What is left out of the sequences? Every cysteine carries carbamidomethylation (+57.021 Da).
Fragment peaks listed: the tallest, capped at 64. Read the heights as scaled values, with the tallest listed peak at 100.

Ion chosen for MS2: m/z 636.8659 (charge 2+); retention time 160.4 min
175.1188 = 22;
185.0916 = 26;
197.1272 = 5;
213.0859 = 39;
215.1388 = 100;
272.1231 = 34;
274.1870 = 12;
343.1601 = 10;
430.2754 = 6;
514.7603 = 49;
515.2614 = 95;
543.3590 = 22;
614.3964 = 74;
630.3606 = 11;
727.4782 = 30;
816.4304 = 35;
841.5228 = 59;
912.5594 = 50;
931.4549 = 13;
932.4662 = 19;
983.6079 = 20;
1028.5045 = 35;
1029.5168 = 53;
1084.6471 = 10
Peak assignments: 175.1188 (y1 +R), 430.2754 (y4 +ALA), 543.3590 (y5 +L), 614.3964 (y6 +A), 727.4782 (y7 +L), 841.5228 (y8 +N), 912.5594 (y9 +A), 1084.6471 (y11 +TA), 272.1231 (b3-H2O), 343.1601 (b4-H2O)
Potential peptides: {"STTAANLALALAR": "near certain"}
PTMs: none; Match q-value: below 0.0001; Order taken from the database: S1-T2, T3-A4, A10-A12

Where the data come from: Origin (species): Pseudomonas putida KT2440. Recorded for this sample: strain: PaW85 (KT2440 isogenic); material: whole cells; genotype: wild type; medium: M9 glucose + casamino acids; time: mid-log phase. Enzyme used for proteolysis: trypsin. Instrument: LTQ Orbitrap XL.